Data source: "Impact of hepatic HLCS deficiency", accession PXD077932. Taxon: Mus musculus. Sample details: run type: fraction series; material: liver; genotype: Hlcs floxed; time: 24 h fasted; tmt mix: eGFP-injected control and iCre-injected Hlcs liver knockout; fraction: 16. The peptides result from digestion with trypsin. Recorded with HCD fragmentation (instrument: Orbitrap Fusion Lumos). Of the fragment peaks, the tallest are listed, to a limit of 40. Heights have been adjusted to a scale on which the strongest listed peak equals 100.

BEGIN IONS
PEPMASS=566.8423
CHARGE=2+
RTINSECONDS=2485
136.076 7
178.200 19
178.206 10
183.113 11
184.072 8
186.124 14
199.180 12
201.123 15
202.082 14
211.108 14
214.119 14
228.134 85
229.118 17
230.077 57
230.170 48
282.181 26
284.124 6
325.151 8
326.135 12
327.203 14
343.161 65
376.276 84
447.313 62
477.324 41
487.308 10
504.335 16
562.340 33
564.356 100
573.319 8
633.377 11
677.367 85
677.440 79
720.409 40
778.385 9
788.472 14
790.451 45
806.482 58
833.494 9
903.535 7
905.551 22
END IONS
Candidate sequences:
#1 INVELSTK[TMT6plex] (very high)
Monoisotopic mass: 1131.6702 Da
Explained intensity: 58%
Identified fragments:
* 564.36 = y3
* 228.13 = b2
* 376.28 = y1
* 677.44 = y4
* 343.16 = int. NVE
* 806.48 = y5
* 230.17 = intact tag
* 477.32 = y2
* 905.55 = y6
* 229.12 = int. VE
* 201.12 = int. LS
* 327.20 = b3
* 186.12 = int. NV-CO
* 788.47 = y5-H2O
* 214.12 = int. NV
* 211.11 = b2-NH3
* 183.11 = int. LS-H2O
* 325.15 = int. NVE-H2O